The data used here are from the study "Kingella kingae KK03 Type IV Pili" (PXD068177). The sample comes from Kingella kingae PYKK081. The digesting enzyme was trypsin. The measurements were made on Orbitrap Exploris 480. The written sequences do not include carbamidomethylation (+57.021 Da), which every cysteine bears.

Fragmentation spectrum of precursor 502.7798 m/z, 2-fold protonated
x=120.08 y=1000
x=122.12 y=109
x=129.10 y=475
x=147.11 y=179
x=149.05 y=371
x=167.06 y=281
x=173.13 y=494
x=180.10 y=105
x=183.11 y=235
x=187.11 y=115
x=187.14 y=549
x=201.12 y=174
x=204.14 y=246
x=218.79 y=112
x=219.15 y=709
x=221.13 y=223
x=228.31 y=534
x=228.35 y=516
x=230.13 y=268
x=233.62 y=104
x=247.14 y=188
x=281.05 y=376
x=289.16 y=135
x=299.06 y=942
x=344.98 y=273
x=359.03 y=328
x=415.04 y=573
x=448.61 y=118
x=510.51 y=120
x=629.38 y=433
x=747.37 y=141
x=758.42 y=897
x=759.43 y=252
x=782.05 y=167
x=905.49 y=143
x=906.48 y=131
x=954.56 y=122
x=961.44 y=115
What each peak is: immonium F at 120.08, a2 at 219.15, b2 at 247.14, y2 at 289.16, y5 at 629.38, y6 at 758.42, y7 at 905.49
Putative peptide: VFEQLVNR [very strong]
PTMs: none | Formula: C45H73N13O13 | Share of listed intensity explained: 29% | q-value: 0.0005 | Order not fixed by the main ion series: Q4-V6, N7-R8